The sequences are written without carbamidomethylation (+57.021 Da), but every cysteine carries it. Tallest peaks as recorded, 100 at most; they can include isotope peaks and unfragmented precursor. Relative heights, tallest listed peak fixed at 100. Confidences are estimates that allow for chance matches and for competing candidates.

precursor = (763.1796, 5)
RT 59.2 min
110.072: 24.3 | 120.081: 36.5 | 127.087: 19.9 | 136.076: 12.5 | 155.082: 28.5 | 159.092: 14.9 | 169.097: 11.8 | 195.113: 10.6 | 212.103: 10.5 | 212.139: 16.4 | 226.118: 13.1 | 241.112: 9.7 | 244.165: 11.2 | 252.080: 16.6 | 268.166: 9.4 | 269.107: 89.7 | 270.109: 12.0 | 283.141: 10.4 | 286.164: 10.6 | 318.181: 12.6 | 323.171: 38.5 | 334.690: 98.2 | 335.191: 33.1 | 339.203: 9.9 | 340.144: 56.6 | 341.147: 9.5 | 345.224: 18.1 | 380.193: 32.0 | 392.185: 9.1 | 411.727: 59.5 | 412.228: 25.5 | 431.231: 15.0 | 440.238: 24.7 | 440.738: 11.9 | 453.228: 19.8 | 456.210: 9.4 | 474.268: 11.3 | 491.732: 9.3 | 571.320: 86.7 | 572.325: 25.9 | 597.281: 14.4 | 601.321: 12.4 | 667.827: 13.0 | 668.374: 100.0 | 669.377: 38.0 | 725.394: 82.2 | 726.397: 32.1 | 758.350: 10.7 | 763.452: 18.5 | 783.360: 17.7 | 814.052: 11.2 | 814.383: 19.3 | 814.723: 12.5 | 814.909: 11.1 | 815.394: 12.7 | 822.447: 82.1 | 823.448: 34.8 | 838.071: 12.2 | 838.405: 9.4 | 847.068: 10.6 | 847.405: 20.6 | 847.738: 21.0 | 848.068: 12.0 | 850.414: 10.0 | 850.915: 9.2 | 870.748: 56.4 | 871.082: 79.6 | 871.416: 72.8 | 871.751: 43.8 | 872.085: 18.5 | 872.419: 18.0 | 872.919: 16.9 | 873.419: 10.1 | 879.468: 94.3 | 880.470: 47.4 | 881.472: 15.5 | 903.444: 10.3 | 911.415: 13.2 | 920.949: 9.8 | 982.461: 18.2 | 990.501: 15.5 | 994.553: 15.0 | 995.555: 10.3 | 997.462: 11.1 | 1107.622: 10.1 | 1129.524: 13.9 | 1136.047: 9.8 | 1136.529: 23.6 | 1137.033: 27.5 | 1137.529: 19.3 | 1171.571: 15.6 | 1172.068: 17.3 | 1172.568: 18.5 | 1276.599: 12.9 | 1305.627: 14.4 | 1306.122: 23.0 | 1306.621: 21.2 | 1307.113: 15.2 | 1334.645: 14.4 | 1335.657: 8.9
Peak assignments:
- 345.224: y3
- 474.268: y4
- 571.320: y5
- 286.164: y5++
- 668.374: y6
- 334.690: y6++
- 725.394: y7
- 822.447: y8
- 411.727: y8++
- 879.468: y9
- 440.238: y9++
- 601.321: y12++
- 269.107: b2
- 340.144: b3
- 453.228: b4
- 597.281: b6
- 783.360: b7
- 392.185: b7++
- 911.415: b8
- 456.210: b8++
- 982.461: b9
- 491.732: b9++
- 1129.524: b10
- 1276.599: b11
- 1136.529: b19++
- 814.052: b21+++
- 847.068: b22+++
- 1305.627: b23++
- 870.748: b23+++
- 431.231: y9-H2O++
- 990.501: y10-NH3
- 241.112: a2
- 127.087: int. GP-CO
- 155.082: int. GP
- 169.097: int. PA
- 195.113: int. PP
- 212.103: int. GPG
- 226.118: int. PQ
- 268.166: int. PAV
- 283.141: int. PQG
- 323.171: int. PPQ
- 339.203: int. PAVA
- 380.193: int. PPQG
- 110.072: imm(H)
- 120.081: imm(F)
- 159.092: imm(W)
- 270.109: b2 M+1
- 335.191: y6++ M+1
- 341.147: b3 M+1
- 412.228: y8++ M+1
- 440.738: y9++ M+1
- 572.325: y5 M+1
- 669.377: y6 M+1
- 726.397: y7 M+1
- 814.383: b21+++ M+1
- 814.723: b21+++ M+2
- 823.448: y8 M+1
- 847.405: b22+++ M+1
- 847.738: b22+++ M+2
- 848.068: b22+++ M+3
- 871.082: b23+++ M+1
- 871.416: b23+++ M+2
- 871.751: b23+++ M+3
- 880.470: y9 M+1
- 881.472: y9 M+2
- 1137.033: b19++ M+1
- 1137.529: b19++ M+2
- 1306.122: b23++ M+1
- 1306.621: b23++ M+2
- 1307.113: b23++ M+3
Rank 1: MHAISGWQAFFPMHFQAFHPAVAPPQGPGPPELGR picked at isotope +1
Confidence: probable, 90%
Formula: C179H252N48O42S2 | Theoretical neutral mass: 3809.8500 Da | Cleavages seen: 20 of 34 | Protein: Chondroitin sulfate synthase 2 (CHPF, Q8IZ52) | Species: Homo sapiens | Precursor neutral mass: 3810.862 Da (M+1 peak) | Residues the ladder does not order: M1-H2, S5-G6, P12-H19, P20-A21, P24-Q26, L33-R35

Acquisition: The biological material was derived from Homo sapiens. The protease used was trypsin. Fragment ions were generated by HCD.